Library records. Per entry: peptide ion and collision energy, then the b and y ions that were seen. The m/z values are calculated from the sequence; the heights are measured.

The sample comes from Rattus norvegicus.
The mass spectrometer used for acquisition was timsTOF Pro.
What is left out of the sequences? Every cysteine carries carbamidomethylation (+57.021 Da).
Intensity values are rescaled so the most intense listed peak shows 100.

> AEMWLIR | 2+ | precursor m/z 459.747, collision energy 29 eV
m/z 201.087 intensiteit 49 = b2
m/z 288.203 intensiteit 29 = y2
m/z 332.127 intensiteit 12 = b3
m/z 401.287 intensiteit 32 = y3
m/z 518.207 intensiteit 34 = b4
m/z 587.366 intensiteit 92 = y4
m/z 718.407 intensiteit 100 = y5
m/z 847.449 intensiteit 66 = y6

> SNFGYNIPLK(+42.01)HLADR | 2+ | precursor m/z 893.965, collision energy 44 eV
m/z 202.082 intensiteit 44 = b2
m/z 290.146 intensiteit 44 = y2
m/z 361.183 intensiteit 100 = y3
m/z 406.172 intensiteit 38 = b4
m/z 474.267 intensiteit 25 = y4
m/z 569.235 intensiteit 54 = b5
m/z 611.326 intensiteit 54 = y5
m/z 683.278 intensiteit 42 = b6
m/z 781.432 intensiteit 33 = y6
m/z 796.362 intensiteit 43 = b7
m/z 893.415 intensiteit 31 = b8
m/z 894.516 intensiteit 14 = y7
m/z 991.568 intensiteit 90 = y8
m/z 1104.652 intensiteit 31 = y9
m/z 1176.605 intensiteit 34 = b10
m/z 1218.695 intensiteit 26 = y10
m/z 1313.664 intensiteit 42 = b11
m/z 1438.780 intensiteit 13 = y12
m/z 1612.812 intensiteit 22 = b14

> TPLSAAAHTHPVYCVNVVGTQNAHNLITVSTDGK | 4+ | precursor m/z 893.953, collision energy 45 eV
m/z 312.192 intensiteit 85 = b3
m/z 319.161 intensiteit 54 = y3
m/z 399.224 intensiteit 52 = b4
m/z 420.209 intensiteit 65 = y4
m/z 494.254 intensiteit 71 = b10^2+
m/z 507.241 intensiteit 39 = y5
m/z 592.315 intensiteit 76 = b12^2+
m/z 592.817 intensiteit 61 = y11^2+
m/z 612.335 intensiteit 68 = b7
m/z 707.357 intensiteit 92 = y7
m/z 749.394 intensiteit 84 = b8
m/z 820.441 intensiteit 49 = y8
m/z 828.421 intensiteit 28 = y16^2+
m/z 860.417 intensiteit 73 = b16^2+
m/z 927.489 intensiteit 50 = y18^2+
m/z 933.525 intensiteit 30 = y9
m/z 959.486 intensiteit 52 = b18^2+
m/z 984.511 intensiteit 39 = y19^2+
m/z 987.501 intensiteit 68 = b10
m/z 1047.568 intensiteit 38 = y10
m/z 1114.060 intensiteit 100 = y21^2+
m/z 1159.571 intensiteit 81 = b22^2+
m/z 1195.592 intensiteit 52 = y22^2+
m/z 1255.664 intensiteit 64 = y12

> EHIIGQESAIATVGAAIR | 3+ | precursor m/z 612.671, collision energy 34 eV
m/z 430.277 intensiteit 47 = y4
m/z 471.790 intensiteit 9 = y10^2+
m/z 487.299 intensiteit 100 = y5
m/z 493.277 intensiteit 55 = b4
m/z 515.306 intensiteit 43 = y11^2+
m/z 586.367 intensiteit 64 = y6
m/z 678.357 intensiteit 46 = b6
m/z 687.415 intensiteit 38 = y7
m/z 758.452 intensiteit 52 = y8
m/z 807.400 intensiteit 22 = b7
m/z 831.446 intensiteit 78 = b17^2+
m/z 871.536 intensiteit 10 = y9
m/z 942.573 intensiteit 56 = y10
m/z 965.469 intensiteit 50 = b9
m/z 1078.553 intensiteit 41 = b10

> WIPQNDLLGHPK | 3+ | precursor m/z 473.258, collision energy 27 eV
m/z 244.166 intensiteit 25 = y2
m/z 300.171 intensiteit 20 = b2
m/z 381.224 intensiteit 33 = y3
m/z 438.246 intensiteit 30 = y4
m/z 511.275 intensiteit 34 = y9^2+
m/z 525.282 intensiteit 23 = b4
m/z 551.330 intensiteit 79 = y5
m/z 559.801 intensiteit 100 = y10^2+
m/z 616.343 intensiteit 59 = y11^2+
m/z 639.325 intensiteit 17 = b5
m/z 664.414 intensiteit 31 = y6
m/z 754.352 intensiteit 10 = b6
m/z 779.441 intensiteit 48 = y7
m/z 893.484 intensiteit 20 = y8
m/z 1021.543 intensiteit 21 = y9